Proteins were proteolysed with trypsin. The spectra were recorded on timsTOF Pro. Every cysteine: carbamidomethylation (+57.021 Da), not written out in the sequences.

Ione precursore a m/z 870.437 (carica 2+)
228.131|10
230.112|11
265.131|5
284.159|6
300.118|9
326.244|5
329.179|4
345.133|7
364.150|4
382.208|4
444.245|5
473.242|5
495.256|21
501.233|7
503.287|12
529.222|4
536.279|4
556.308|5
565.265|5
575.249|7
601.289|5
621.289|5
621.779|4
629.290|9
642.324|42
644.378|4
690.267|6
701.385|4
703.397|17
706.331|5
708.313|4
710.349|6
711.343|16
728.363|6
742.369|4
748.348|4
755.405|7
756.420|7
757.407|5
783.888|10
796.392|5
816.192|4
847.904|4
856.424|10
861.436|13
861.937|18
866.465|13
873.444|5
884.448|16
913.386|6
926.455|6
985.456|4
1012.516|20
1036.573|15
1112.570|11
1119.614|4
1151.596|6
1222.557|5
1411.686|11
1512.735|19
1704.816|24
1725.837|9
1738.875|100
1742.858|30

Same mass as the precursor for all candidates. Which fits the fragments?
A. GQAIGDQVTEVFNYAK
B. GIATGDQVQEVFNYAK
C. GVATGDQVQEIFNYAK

C, GVATGDQVQEIFNYAK. Matched b and y ion counts: 3 for A, 3 for B and 14 for C.

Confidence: 0.99
Annotation:
ion	m/z
b3	228.131
internal-ATG	230.112
b4	329.179
y4	495.256
b6	501.233
b7	629.290
y5	642.324
b8-H2O	710.349
b8-NH3	711.343
b8	728.363
y13-NH3^2	748.348
y6	755.405
y14-NH3^2	783.888
b9	856.424
precursor-H2O^2	861.436
precursor-NH3^2	861.937
y7	884.448
b10	985.456
y8	1012.516
y12	1411.686
y13	1512.735